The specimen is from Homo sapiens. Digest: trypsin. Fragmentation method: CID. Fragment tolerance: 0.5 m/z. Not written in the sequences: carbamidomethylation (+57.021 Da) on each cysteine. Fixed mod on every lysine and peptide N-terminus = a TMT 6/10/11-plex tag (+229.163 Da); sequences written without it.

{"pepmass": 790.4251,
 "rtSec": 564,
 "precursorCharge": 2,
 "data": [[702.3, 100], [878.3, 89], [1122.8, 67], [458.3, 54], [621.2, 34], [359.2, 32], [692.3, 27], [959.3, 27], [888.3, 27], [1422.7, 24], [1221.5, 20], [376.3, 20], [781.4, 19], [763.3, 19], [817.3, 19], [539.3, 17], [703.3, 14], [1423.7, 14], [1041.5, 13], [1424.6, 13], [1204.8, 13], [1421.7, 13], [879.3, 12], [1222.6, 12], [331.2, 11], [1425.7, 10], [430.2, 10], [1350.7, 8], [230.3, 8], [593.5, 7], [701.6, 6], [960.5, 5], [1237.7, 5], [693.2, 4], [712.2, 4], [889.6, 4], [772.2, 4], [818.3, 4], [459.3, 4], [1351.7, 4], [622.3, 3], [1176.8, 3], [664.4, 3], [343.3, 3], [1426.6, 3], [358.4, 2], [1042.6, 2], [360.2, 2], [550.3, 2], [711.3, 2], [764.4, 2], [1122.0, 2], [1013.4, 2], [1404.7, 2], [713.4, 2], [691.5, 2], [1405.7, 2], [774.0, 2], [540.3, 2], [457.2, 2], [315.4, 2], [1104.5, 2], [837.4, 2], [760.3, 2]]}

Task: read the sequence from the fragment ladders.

For precursor m/z 790.4251 and charge 2+: neutral mass 1578.836 Da.

From a start of water plus a proton (19.018), the y ions read from the C-terminal end:
y1 376.3: +357.3 = K(+229.16)
y2 539.3: +163.0 = Y
y3 702.3: +163.0 = Y
y4 817.3: +115.0 = D
y5 888.3: +71.0 = A
y6 959.3: +71.0 = A
y8 1221.5: +262.2 = tentatively D + F, or D + M(+15.99), or M + M, or V + Y, order unknown
Delta (MH+ - last y): 358.3 = E with the terminal +229.16

b series, N-terminal end first, starting from the mass of a proton (1.007):
b1 359.2: +358.2 = E with the terminal +229.16
b2 458.3: +99.1 = V
b3 621.2: +162.9 = Y
b4 692.3: +71.1 = A
b5 763.3: +71.0 = A
b6 878.3: +115.0 = D
b7 1041.5: +163.2 = Y
Taking water and the last b ion from MH+ leaves 520.3 = tentatively K(+229.16) + Y, order unknown

Match = EVYAADYYK, mass (calc.) = 1578.834 Da.

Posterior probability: 99%
Explained peaks:
- 331.2: a_1
- 359.2: b_1
- 360.2: b_1 13C
- 376.3: y_1
- 430.2: a_2
- 458.3: b_2
- 459.3: b_2 13C
- 539.3: y_2
- 540.3: y_2 13C
- 621.2: b_3
- 622.3: b_3 13C
- 664.4: a_4
- 692.3: b_4
- 693.2: b_4 13C
- 702.3: y_3
- 703.3: y_3 13C
- 763.3: b_5
- 764.4: b_5 13C
- 781.4: precursor-H2O^2
- 817.3: y_4
- 818.3: y_4 13C
- 878.3: b_6
- 879.3: b_6 13C
- 888.3: y_5
- 959.3: y_6
- 960.5: y_6 13C
- 1013.4: a_7
- 1041.5: b_7
- 1042.6: b_7 13C
- 1104.5: y_7-H2O
- 1221.5: y_8
- 1222.6: y_8 13C